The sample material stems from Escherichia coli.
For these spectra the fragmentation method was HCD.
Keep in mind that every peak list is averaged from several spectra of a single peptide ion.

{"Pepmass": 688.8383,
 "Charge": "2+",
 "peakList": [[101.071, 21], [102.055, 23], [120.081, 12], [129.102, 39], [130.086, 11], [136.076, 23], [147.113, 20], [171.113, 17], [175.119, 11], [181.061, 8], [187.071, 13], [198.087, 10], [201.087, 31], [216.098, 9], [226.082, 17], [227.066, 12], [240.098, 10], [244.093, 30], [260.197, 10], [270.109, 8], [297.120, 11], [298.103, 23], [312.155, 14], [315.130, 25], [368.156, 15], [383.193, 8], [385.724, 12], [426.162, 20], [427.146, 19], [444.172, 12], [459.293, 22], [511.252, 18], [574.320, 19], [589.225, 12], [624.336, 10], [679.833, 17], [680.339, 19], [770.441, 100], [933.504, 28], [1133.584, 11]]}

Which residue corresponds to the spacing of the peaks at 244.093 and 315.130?
Gap of 71.037 observed, consistent with residue mass 71.037 for alanine (A).

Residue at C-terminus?
Lysine, written K.

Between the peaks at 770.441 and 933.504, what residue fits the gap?
Taking the difference yields 163.063, in agreement with tyrosine (Y), residue mass 163.063.

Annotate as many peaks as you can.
{"147.113": "y1", "260.197": "y2", "459.293": "y4", "574.320": "y5", "770.441": "y7", "385.724": "y7++", "933.504": "y8", "1133.584": "y10", "244.093": "b2", "315.130": "b3", "444.172": "b4", "129.102": "y1-H2O", "130.086": "y1-NH3", "226.082": "b2-H2O", "227.066": "b2-NH3", "297.120": "b3-H2O", "298.103": "b3-NH3", "426.162": "b4-H2O", "427.146": "b4-NH3", "589.225": "b5-H2O", "101.071": "a1", "216.098": "a2", "679.833": "p-H2O++", "187.071": "int DA", "201.087": "int AE", "312.155": "int PVD", "383.193": "int PVDA", "511.252": "int PVDAQ", "624.336": "int PVDAQL", "102.055": "imm E", "136.076": "imm Y", "680.339": "p-H2O++ iso1"}

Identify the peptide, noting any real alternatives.
QDAEYPVDAQLK, 99%